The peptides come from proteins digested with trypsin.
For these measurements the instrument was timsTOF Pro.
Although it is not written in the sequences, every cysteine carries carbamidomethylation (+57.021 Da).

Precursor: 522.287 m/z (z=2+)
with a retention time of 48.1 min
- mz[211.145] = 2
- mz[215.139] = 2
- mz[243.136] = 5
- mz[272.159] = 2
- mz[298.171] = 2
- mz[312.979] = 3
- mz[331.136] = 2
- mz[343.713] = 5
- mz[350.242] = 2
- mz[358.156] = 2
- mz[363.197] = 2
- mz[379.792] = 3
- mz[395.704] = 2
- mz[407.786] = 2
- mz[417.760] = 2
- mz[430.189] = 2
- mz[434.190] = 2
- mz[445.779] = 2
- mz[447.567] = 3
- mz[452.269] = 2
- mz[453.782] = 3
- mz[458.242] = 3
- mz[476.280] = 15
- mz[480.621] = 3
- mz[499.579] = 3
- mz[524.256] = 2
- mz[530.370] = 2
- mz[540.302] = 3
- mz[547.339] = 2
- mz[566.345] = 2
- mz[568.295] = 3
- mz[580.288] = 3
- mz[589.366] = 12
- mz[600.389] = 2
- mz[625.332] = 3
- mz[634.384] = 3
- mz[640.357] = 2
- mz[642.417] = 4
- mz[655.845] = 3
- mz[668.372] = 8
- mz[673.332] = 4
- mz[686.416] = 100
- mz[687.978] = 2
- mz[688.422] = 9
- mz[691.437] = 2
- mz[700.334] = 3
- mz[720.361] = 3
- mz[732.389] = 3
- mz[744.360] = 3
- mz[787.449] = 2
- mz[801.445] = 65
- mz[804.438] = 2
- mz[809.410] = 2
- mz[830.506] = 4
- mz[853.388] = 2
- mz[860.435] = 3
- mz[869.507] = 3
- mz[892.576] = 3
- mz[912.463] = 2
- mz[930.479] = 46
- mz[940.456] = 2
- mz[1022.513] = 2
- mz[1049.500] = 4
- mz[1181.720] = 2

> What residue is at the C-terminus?
It is arginine (R).

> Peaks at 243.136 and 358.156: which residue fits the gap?
The peaks are 115.020 apart, matching aspartate (D) with residue mass 115.027.

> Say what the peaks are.
* 363.197 = y3+
* 476.280 = y4+
* 589.366 = y5+
* 686.416 = y6+
* 343.713 = y6++
* 801.445 = y7+
* 930.479 = y8+
* 243.136 = b2+
* 358.156 = b3+
* 568.295 = b5+
* 912.463 = y8-H2O+
* 215.139 = a2+
* 540.302 = a5+
* 211.145 = internal-PL

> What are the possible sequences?
1) LEDPLLTSR (prob. 99%)